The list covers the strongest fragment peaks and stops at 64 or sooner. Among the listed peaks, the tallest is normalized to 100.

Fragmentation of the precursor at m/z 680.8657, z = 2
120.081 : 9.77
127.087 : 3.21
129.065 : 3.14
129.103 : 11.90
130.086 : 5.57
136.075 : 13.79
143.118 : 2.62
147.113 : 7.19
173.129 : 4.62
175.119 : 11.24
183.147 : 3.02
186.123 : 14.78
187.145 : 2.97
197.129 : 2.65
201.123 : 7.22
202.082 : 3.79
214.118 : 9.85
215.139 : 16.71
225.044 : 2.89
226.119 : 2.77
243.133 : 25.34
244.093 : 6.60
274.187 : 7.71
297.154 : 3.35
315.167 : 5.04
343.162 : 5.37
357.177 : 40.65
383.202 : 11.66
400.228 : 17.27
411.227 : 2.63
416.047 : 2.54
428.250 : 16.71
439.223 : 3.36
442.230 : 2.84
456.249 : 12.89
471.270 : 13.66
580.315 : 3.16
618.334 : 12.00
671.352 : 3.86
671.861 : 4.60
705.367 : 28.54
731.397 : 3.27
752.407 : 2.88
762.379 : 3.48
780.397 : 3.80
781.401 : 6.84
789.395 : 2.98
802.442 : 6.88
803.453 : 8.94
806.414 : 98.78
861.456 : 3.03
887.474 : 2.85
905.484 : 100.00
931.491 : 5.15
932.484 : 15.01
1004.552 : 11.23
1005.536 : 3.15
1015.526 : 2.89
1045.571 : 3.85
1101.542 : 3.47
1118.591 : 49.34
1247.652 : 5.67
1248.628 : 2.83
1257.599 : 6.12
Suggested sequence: IQ[Deamidated]NVVTSFAPQR (0.99)
Elemental formula: C60H97N17O19 | Calculated monoisotopic mass: 1359.7147 Da | Precursor error: +1.6 ppm | Intensity explained: 76% | Bond coverage: 9 of 11 | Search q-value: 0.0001 | Species: Homo sapiens | Residues the ladder does not order: I1-Q2, P10-Q11
Annotated peaks: y8 905.484 | y7 806.414 | y10 1118.591 | b3 357.177 | y6 705.367 | b2 243.133 | y3 400.228 | a2 215.139 | a4 428.250 | internal NV-CO 186.123 | y4 471.270 | b4 456.249 | y5 618.334 | y3-NH3 383.202 | y1 175.119 | y9 1004.552 | internal NV 214.118 | immonium F 120.081 | internal VT 201.123 | internal Q[Deamidated]N 244.093 | internal Q[Deamidated]NV 343.162 | internal VT-CO 173.129 | prec-H2O^2 671.861 | b4-NH3 439.223 | internal APQ 297.154 | y7-NH3 789.395 | y8-H2O 887.474 | internal Q[Deamidated]NVV 442.230 | internal PQ 226.119

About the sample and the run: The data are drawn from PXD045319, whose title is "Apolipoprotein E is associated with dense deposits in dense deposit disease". The analysed material came from Homo sapiens. Conditions of this sample: material: laser-microdissected glomeruli (FFPE kidney biopsy). Proteins were subjected to digestion with trypsin.